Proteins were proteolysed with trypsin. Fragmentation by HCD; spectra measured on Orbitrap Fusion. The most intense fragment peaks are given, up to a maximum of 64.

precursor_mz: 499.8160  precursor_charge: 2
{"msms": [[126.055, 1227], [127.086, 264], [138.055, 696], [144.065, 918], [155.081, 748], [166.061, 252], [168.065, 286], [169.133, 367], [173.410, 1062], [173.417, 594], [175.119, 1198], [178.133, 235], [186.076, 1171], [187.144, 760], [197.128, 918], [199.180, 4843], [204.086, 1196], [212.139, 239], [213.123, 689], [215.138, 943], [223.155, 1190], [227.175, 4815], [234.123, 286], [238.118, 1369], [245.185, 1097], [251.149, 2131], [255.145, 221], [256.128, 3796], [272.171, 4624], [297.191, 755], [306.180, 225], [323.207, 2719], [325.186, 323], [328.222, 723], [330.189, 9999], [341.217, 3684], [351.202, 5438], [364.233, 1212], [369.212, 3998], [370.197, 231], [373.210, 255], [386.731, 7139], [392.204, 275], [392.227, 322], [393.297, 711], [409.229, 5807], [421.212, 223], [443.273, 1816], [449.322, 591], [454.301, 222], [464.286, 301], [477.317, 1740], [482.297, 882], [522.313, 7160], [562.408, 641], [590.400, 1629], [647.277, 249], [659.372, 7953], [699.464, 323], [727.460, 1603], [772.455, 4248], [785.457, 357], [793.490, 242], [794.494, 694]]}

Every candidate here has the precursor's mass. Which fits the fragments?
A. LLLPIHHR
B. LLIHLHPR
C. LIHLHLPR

B. Series b and y, matched ions: 7 for A, 14 for B and 10 for C.

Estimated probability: 0.99
Peak assignments: y1 (175.119); a2 (199.180); IH-CO internal (223.155); b2 (227.175); IH internal (251.149); y2-NH3 (255.145); y2 (272.171); y5++ (330.189); b6++ (364.233); y6++ (386.731); y3-NH3 (392.204); y3 (409.229); y7++ (443.273); a4 (449.322); b4 (477.317); y4 (522.313); a5 (562.408); b5 (590.400); y5 (659.372); a6 (699.464); b6 (727.460); y6 (772.455)